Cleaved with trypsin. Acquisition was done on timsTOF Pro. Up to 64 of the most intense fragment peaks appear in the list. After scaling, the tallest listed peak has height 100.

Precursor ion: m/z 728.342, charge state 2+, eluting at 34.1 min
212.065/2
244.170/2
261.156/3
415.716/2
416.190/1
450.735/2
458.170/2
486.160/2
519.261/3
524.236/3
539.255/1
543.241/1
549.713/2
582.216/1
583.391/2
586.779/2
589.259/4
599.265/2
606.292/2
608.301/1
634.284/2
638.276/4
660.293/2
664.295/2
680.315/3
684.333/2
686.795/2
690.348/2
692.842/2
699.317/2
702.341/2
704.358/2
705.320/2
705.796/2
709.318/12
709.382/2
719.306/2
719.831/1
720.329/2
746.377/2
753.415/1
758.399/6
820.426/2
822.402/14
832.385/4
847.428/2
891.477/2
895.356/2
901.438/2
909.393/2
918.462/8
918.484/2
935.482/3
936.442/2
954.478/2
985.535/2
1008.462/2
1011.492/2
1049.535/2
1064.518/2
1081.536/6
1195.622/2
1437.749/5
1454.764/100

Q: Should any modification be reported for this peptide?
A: Yes, as follows: oxidation on M9.

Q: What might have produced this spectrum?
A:
- EYNNLLANM[Oxidation]ETK | 0.99

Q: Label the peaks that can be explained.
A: 822.402 -> y7+ | 709.318 -> y6+ | 918.462 -> y8-NH3+ | 758.399 -> y7-CH4SO+ | 638.276 -> y5+ | 524.236 -> y4+ | 935.482 -> y8+ | 1049.535 -> y9+ | 720.329 -> prec-NH3++ M+1 | 634.284 -> b5+ | 985.535 -> y9-CH4SO+ | 719.831 -> prec-NH3++

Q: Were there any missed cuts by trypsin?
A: No site was missed.